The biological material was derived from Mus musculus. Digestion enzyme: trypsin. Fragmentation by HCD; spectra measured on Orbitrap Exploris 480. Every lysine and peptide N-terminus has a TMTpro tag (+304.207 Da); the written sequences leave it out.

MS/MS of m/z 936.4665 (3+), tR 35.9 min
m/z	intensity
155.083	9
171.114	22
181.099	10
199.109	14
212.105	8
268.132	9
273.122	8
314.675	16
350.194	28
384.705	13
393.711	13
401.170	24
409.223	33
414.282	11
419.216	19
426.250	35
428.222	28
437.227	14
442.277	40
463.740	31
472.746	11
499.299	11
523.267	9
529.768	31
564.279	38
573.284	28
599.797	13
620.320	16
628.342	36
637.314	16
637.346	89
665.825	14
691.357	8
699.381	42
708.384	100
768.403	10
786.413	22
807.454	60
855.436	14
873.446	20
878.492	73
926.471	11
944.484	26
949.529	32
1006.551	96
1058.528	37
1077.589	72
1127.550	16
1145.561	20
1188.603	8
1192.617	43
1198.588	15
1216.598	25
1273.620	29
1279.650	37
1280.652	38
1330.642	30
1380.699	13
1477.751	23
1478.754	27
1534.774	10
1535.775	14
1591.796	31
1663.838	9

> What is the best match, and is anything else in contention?
HGEASSANSAGGPTSDAGAAVAPNPGPR
Confidence: almost certain, 99%
Lower-ranked matches: none

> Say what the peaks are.
int GP at 155.08; int AV at 171.11; int PT-H2O at 181.10; int PT at 199.11; int PN at 212.11; int SAN at 273.12; b3++ at 314.68; b4++ at 350.19; b5-H2O++ at 384.71; b5++ at 393.71; int PTSD at 401.17; y4-NH3+ at 409.22; a1+ at 414.28; y4+ at 426.25; b6-H2O++ at 428.22; b6++ at 437.23; b1+ at 442.28; b7-H2O++ at 463.74; b7++ at 472.75; b2+ at 499.30; y5-NH3+ at 523.27; b8++ at 529.77; b9-H2O++ at 564.28; b9++ at 573.28; b10-H2O++ at 599.80; y6-NH3+ at 620.32; b3+ at 628.34; b11++ at 637.31; y6+ at 637.35; b12++ at 665.83; y7-NH3+ at 691.36; b4+ at 699.38; y7+ at 708.38; b5-H2O+ at 768.40; b5+ at 786.41; y8+ at 807.45; b6-H2O+ at 855.44; b6+ at 873.45; y9+ at 878.49; b7-H2O+ at 926.47; b7+ at 944.48; y10+ at 949.53; y11+ at 1006.55; b8+ at 1058.53; y12+ at 1077.59; b9-H2O+ at 1127.55; b9+ at 1145.56; a10+ at 1188.60; y13+ at 1192.62; b10-H2O+ at 1198.59; b10+ at 1216.60; b11+ at 1273.62; y14+ at 1279.65; y14+ isotope at 1280.65; b12+ at 1330.64; y15+ at 1380.70; y16+ at 1477.75; y16+ isotope at 1478.75; y17+ at 1534.77; y17+ isotope at 1535.78; y18+ at 1591.80

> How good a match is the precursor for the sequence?
The m/z calculates to 936.4591, so the error is +7.9 ppm.

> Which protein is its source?
Transmembrane and coiled-coil domains protein 2 (Tmcc2, Q80W04), residues 35 to 62.

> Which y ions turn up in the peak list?
y4, y6, y7, y8, y9, y10, y11, y12, y13, y14, y15, y16, y17 and y18.